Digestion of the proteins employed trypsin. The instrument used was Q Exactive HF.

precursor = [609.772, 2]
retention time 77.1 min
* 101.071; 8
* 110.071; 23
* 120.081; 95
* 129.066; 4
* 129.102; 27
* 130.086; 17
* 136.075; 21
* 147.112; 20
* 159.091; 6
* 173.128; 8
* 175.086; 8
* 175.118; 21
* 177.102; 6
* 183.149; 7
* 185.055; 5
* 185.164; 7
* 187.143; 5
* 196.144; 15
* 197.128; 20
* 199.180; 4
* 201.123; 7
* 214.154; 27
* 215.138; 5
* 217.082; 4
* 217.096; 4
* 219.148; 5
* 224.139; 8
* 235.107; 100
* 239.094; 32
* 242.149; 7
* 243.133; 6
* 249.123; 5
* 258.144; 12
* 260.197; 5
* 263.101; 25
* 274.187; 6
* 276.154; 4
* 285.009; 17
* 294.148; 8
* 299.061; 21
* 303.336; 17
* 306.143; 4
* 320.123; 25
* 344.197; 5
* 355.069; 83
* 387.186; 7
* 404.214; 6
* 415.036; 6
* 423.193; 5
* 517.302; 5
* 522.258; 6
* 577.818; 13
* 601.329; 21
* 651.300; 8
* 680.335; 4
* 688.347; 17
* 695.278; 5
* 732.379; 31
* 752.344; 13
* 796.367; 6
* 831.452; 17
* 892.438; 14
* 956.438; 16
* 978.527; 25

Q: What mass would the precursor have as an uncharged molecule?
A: 1217.529 Da; that is (m/z − 1.00728) times 2.

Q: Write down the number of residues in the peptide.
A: 10 amino acid residues.

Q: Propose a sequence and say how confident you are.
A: DFGFTEVEM[+15.9949]K
Assignment confidence: secure

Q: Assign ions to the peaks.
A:
immonium F 120.081
y1-H2O 129.102
y1-NH3 130.086
y1 147.112
a2 235.107
b2 263.101
y2 294.148
int. GFT 306.143
b3 320.123
y3 423.193
y4 522.258
y5 651.300
y6-CH4SO 688.347
y6 752.344
y8-CH4SO 892.438
y8 956.438